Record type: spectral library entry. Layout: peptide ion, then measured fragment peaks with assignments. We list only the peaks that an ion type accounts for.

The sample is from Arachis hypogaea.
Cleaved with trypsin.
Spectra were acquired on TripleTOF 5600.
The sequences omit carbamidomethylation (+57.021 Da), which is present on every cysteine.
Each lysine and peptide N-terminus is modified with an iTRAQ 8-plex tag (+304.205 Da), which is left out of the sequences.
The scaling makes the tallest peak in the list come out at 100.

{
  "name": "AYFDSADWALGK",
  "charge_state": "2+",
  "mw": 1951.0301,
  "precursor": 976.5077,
  "mass": [136.076, 305.209, 376.245, 508.334, 511.314, 539.308, 621.412, 658.391, 692.471, 801.401, 878.552, 959.477, 1074.517, 1151.640, 1260.608, 1331.601, 1444.691, 1952.015],
  "rel": [2, 3, 14, 6, 2, 6, 3, 1, 2, 4, 3, 2, 3, 4, 2, 3, 2, 100],
  "label": ["imm Y", "cleaved tag", "b1", "y2", "a2", "b2", "y3", "a3", "y4", "b4", "y5", "b6", "b7", "y8", "b8", "b9", "b10", "prec"]
}
P(correct): 0.99

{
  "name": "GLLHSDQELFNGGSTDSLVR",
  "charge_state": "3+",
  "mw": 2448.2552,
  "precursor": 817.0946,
  "mass": [110.072, 175.120, 340.126, 362.231, 447.323, 474.306, 475.315, 560.411, 588.399, 697.459, 725.459, 812.487, 834.425, 891.463, 909.496, 927.518, 1055.579, 1166.616],
  "rel": [67, 33, 12, 63, 35, 77, 100, 17, 95, 11, 20, 15, 15, 91, 12, 35, 51, 11],
  "label": ["imm H", "y1", "int HSD", "b1", "a2", "y4", "b2", "a3", "b3", "a4", "b4", "b5", "y8", "y9", "b6-H2O", "b6", "b7", "b8-H2O"]
}
P(correct): 0.85
Other contenders: GLLHSDQQLFNGGSTDSIVR selected as M+1 - 0.15